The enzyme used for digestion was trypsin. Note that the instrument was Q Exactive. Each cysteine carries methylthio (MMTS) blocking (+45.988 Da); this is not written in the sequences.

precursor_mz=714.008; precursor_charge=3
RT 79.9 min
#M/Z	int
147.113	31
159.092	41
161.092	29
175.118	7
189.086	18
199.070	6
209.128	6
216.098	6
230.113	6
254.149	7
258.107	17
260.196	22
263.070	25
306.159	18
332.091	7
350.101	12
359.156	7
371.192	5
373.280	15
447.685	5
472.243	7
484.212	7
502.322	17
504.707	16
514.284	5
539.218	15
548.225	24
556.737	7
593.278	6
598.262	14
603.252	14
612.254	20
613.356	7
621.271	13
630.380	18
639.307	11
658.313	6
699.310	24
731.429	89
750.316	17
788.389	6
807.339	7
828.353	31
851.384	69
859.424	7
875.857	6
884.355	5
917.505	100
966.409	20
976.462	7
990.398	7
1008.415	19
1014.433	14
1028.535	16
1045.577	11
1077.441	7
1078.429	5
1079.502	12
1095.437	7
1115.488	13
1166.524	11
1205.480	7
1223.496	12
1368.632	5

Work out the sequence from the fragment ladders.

Given a precursor m/z of 714.008 and a charge of 3+, the neutral mass equals 2139.002 Da.

The y series goes from the C-terminus, and its starting value is water plus a proton (19.018):
y1 147.113: +128.095 = K
y2 260.196: +113.083 = L/I
y3 373.280: +113.084 = L/I
y4 502.322: +129.042 = E
y5 630.380: +128.058 = Q
y6 731.429: +101.049 = T
y7 917.505: +186.076 = W
What remains between the final y ion and the whole peptide (MH+)? 1222.50 = a stretch of undetermined residues

b ions in order from the N-terminus, measured from a proton (1.007):
b2 189.086: +188.079 = a gap that may be G + M, or S + T (this step gives no order)
b? 484.212: +295.126 = a stretch of undetermined residues
b? 621.271: +137.059 = H
b? 750.316: +129.045 = E
b? 807.339: +57.023 = G
b? 1008.415: +201.076 = a gap that may be N + S (this step gives no order)
b? 1095.437: +87.022 = S
b? 1223.496: +128.059 = Q

These steps get as far as <gap 188.079><gap 295.126>HEG<gap 201.076>SQWTQELLK, leaving the gaps open. Each L may be isoleucine.

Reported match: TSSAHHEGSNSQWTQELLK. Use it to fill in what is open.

TS accounts for the 188.079 gap (calc. 188.080).
SAH accounts for the 295.126 gap (calc. 295.128).
SN accounts for the 201.076 gap (calc. 201.075).
Calculated mass 2138.998 Da; observed 2139.002 Da.

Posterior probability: 99%
What each peak is: 147.113 [y1]; 159.092 [immonium W]; 161.092 [a2]; 189.086 [b2]; 216.098 [internal SQ]; 230.113 [internal TQ]; 258.107 [b3-H2O]; 260.196 [y2]; 359.156 [internal TQE]; 371.192 [internal QEL]; 373.280 [y3]; 447.685 [b9²⁺]; 484.212 [b5]; 502.322 [y4]; 504.707 [b10²⁺]; 514.284 [y8-H2O²⁺]; 539.218 [b11-H2O²⁺]; 548.225 [b11²⁺]; 593.278 [a6]; 612.254 [b12²⁺]; 613.356 [y5-NH3]; 621.271 [b6]; 630.380 [y5]; 731.429 [y6]; 750.316 [b7]; 807.339 [b8]; 875.857 [b16-NH3²⁺]; 917.505 [y7]; 976.462 [y17²⁺]; 990.398 [b10-H2O]; 1008.415 [b10]; 1028.535 [y8-NH3]; 1077.441 [b11-H2O]; 1095.437 [b11]; 1205.480 [b12-H2O]; 1223.496 [b12]